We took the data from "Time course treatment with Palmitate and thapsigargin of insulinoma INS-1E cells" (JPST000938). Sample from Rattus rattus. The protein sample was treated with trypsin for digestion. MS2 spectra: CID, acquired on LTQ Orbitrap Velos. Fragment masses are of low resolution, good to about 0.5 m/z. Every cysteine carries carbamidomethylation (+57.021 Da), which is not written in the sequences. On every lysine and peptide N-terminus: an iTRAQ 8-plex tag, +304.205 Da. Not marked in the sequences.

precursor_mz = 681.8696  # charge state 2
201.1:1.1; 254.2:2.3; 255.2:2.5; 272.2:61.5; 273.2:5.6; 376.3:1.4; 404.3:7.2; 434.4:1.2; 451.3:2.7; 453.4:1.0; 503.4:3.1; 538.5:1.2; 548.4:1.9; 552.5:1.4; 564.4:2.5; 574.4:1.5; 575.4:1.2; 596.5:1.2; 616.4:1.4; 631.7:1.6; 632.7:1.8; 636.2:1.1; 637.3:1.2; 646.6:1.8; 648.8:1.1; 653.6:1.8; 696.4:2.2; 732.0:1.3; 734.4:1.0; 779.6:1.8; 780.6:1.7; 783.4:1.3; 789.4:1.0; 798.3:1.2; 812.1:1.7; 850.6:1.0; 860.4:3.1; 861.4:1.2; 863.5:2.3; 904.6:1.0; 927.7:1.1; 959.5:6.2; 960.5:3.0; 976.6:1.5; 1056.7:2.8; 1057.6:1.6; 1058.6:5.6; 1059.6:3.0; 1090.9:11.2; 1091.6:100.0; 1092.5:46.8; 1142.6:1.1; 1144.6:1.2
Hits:
* VVACELDPR, near certain, 99%
Mods: only the fixed ones; Calculated mass: 1361.7280 Da; Mass error: -2.5 ppm; Share of listed intensity explained: 75%; Bond coverage: 4 of 8; Residues the ladder does not order: A3-E5, L6-D7, P8-R9
Identified fragments: 254.2 is y(2)-H2O, 255.2 is y(2)-NH3, 272.2 is y(2), 404.3 is b(1), 503.4 is b(2), 860.4 is y(7), 861.4 is y(7) isotope, 863.5 is b(5), 959.5 is y(8), 960.5 is y(8) isotope, 1091.6 is b(7), 1092.5 is b(7) isotope